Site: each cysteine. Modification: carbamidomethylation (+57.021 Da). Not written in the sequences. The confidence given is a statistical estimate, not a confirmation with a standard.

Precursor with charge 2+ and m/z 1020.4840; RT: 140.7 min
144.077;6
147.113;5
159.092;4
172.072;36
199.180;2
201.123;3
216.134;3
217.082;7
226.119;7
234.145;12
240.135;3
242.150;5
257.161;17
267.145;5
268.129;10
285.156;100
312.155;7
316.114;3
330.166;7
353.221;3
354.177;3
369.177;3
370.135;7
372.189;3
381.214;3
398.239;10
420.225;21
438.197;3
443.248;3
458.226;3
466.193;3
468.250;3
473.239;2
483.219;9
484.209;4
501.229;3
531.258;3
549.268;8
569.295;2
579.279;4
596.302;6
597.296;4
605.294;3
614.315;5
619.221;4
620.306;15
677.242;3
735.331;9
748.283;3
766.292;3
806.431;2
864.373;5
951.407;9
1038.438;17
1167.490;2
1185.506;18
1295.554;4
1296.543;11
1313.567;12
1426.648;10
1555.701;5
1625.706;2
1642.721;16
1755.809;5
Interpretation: NGLISEIQFSSEDAEWSK 0.99
Modified residues: none
Theoretical neutral mass: 2038.9484 Da
Mass error: +2.5 ppm
Backbone bonds with an ion: 16 of 17
Source protein: Vitellogenin-5 (vit-5, P06125)
Location: 117-134
Fragment ions:
- b3, 285.156
- b2, 172.072
- y3, 420.225
- y10, 1185.506
- y9, 1038.438
- a3, 257.161
- y14, 1642.721
- y5, 620.306
- y2, 234.145
- y11, 1313.567
- y11-17, 1296.543
- y12, 1426.648
- b3-17, 268.129
- b4, 398.239
- y8, 951.407
- y6, 735.331
- y4, 549.268
- ISE internal, 330.166
- SE internal, 217.082
- ISE-18 internal, 312.155
- b6-18, 596.302
- a2, 144.077
- y1, 147.113
- IQ internal, 242.150
- y7, 864.373
- b3-18, 267.145
- y15, 1755.809
- b6, 614.315
- y13, 1555.701
- imm(W), 159.092
- y11-18, 1295.554
- IS internal, 201.123
- SEIQ internal, 458.226
- y4-18, 531.258
- LISE internal, 443.248
- b4-17, 381.214
- EDA internal, 316.114
- y2-18, 216.134
- b5-17, 468.250
- y10-18, 1167.490
- y14-17, 1625.706

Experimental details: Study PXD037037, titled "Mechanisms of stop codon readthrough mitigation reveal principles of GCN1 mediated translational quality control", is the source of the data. The study covers Caenorhabditis elegans and Homo sapiens. The digesting enzyme was trypsin. For these measurements the instrument was Q Exactive HF and fragmentation was done by HCD.